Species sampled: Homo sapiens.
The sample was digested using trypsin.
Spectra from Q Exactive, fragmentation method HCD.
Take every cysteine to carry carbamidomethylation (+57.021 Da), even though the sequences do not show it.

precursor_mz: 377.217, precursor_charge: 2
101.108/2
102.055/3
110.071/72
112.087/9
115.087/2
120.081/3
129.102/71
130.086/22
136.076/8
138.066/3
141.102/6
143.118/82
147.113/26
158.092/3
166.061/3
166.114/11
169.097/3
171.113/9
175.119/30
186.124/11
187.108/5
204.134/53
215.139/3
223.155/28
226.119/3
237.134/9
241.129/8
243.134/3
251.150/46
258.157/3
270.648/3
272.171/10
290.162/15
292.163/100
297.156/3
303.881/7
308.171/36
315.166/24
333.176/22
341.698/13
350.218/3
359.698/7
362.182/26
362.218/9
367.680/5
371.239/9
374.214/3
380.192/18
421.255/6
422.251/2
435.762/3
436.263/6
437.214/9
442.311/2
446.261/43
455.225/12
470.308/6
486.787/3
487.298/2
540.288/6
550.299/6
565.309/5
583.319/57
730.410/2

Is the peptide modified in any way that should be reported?
Negative.

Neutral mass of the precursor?
It comes to 752.419 Da, via (m/z − 1.00728) × 2.

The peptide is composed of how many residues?
Number of residues: 7.

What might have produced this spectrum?
AVHLEGK
Confidence: secure

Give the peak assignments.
{"101.108": "K immonium", "102.055": "E immonium", "110.071": "H immonium", "129.102": "y1-H2O", "130.086": "y1-NH3", "143.118": "a2", "147.113": "y1", "171.113": "b2", "186.124": "y2-H2O", "187.108": "y2-NH3", "204.134": "y2", "215.139": "int LE-CO", "223.155": "int HL-CO", "237.134": "int VH", "243.134": "int LE", "251.150": "int HL", "290.162": "b3-H2O", "292.163": "y5 2+", "308.171": "b3", "315.166": "y3-H2O", "333.176": "y3", "341.698": "y6 2+", "350.218": "int VHL", "362.182": "int HLE-H2O", "380.192": "int HLE", "421.255": "b4", "437.214": "int HLEG", "446.261": "y4", "550.299": "b5", "565.309": "y5-H2O", "583.319": "y5"}

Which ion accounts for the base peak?
Ion y5 2+ is the peak at m/z 292.163: the last 5 residues (HLEGK), charge 2+.

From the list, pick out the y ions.
y1, y2, y3, y4, y5 and y6.